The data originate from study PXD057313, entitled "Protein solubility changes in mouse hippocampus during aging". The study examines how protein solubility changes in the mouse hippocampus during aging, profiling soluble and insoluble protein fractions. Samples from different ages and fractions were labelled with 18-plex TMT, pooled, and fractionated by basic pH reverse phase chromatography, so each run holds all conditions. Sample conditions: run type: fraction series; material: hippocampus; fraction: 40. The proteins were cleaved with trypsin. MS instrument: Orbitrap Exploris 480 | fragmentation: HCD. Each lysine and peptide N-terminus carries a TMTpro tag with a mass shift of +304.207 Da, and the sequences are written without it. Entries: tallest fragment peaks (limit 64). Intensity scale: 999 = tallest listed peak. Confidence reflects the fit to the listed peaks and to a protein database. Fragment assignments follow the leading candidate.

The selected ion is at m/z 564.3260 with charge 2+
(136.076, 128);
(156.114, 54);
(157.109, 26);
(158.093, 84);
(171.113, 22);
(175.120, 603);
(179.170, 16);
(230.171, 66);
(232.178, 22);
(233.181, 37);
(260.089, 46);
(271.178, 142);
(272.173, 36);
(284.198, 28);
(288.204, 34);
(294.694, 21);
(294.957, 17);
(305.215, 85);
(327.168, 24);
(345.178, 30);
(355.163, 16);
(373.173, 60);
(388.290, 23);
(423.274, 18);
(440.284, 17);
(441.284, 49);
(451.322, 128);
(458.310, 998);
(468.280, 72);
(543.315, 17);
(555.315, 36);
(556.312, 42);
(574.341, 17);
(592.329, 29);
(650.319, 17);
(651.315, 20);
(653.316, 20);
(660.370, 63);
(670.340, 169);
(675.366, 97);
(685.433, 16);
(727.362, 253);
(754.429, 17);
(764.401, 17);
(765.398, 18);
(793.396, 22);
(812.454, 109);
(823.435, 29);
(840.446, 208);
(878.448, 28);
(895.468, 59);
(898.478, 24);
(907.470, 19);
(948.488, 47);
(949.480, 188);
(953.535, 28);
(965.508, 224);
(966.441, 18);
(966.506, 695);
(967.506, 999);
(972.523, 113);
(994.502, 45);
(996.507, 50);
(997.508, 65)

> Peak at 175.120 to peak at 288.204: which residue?
The distance between the peaks is 113.084, which fits the residue mass of leucine or isoleucine (L/I), 113.084.

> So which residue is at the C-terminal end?
Arginine, R.

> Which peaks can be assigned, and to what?
| m/z | ion |
|---|---|
| 136.076 | immonium Y |
| 157.109 | y1-H2O |
| 158.093 | y1-NH3 |
| 171.113 | internal-GL |
| 175.120 | y1 |
| 260.089 | internal-SDG |
| 271.178 | y2-NH3 |
| 284.198 | internal-GLL |
| 288.204 | y2 |
| 305.215 | cleaved tag |
| 373.173 | internal-SDGL |
| 440.284 | a1 |
| 441.284 | y4-NH3 |
| 458.310 | y4 |
| 468.280 | b1 |
| 555.315 | b2 |
| 556.312 | y5-NH3 |
| 660.370 | y6 |
| 670.340 | b3 |
| 727.362 | b4 |
| 812.454 | a5 |
| 840.446 | b5 |
| 953.535 | b6 |

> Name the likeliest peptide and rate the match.
YSDGLLR (high)

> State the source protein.
Leucine zipper putative tumor suppressor 1 (Lzts1, P60853), residues 37 to 43.

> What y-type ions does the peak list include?
y1, y2, y4 and y6.